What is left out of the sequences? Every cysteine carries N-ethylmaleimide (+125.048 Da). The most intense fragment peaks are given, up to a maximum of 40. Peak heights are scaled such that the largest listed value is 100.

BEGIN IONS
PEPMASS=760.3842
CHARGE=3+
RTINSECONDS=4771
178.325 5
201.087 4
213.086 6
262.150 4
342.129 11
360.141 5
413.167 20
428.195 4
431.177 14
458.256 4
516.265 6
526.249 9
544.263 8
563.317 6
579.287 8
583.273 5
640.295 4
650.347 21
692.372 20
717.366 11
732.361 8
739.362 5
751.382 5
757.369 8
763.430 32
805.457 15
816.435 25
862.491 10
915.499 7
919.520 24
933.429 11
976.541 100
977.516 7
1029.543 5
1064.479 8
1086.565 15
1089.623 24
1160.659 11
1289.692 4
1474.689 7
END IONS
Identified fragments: 717.366: y5, 816.435: y6 +V, 915.499: y7 +V, 458.256: y7^2, 1029.543: y8 +N, 1086.565: y9 +G, 1474.689: y13, 579.287: b5, 692.372: b6 +L, 805.457: b7 +I, 732.361: b14^2
Top candidate: HIEAQLIGDSEGNVVH[+15.9949]LFER [leaning]

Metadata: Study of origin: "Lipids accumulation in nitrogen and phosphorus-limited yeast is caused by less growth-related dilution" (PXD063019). Species in the dataset: Yarrowia lipolytica and Rhodotorula toruloides. Sample conditions: strain: IFO0880; material: cells; method: label-free data-dependent acquisition, Orbitrap Fusion Lumos. The peptides come from proteins digested with trypsin. Peptides were fragmented with HCD.